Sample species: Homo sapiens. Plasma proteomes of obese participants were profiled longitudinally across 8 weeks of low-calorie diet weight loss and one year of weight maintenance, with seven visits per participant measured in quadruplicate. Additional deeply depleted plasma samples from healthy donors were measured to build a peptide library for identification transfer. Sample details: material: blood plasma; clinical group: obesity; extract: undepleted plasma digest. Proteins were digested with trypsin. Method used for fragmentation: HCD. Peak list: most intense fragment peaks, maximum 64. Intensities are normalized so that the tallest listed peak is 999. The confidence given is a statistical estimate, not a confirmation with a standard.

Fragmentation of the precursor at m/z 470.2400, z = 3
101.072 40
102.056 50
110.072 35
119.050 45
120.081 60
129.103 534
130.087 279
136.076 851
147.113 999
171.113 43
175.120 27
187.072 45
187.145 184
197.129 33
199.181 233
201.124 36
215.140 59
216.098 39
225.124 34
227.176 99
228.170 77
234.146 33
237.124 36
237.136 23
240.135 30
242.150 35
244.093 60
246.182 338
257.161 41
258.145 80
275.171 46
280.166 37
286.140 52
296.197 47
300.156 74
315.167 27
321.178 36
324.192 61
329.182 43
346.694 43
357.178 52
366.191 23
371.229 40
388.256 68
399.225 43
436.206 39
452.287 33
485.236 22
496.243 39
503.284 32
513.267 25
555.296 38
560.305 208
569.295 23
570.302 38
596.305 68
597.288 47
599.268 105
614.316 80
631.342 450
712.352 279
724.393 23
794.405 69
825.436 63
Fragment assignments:
- 147.113: y1
- 275.171: y2
- 388.256: y3
- 503.284: y4
- 560.305: y5
- 631.342: y6
- 794.405: y7
- 171.113: b2
- 300.156: b3
- 399.225: b4
- 513.267: b5
- 614.316: b6
- 129.103: y1-H2O
- 130.087: y1-NH3
- 257.161: y2-H2O
- 258.145: y2-NH3
- 371.229: y3-NH3
- 496.243: b5-NH3
- 596.305: b6-H2O
- 597.288: b6-NH3
- 187.072: internal GE
- 216.098: internal NT
- 242.150: internal LQ
- 244.093: internal AGD
- 286.140: internal GEV
- 315.167: internal VNT
- 357.178: internal DLQ
- 101.072: imm. Q
- 102.056: imm. E
- 136.076: imm. Y
Peptide: LGEVNTYAGDLQK at M+1 (more likely than not, 80%); LGEVN[+0.9840]TYAGDLQK (less likely, 10%)
Deamidation and a 13C precursor both add about 1 Da.
Source protein: Apolipoprotein A-IV (APOA4, P06727)
Location: 66-78
Taxon: Homo sapiens
Precursor neutral mass: 1407.698 Da (M+1 peak)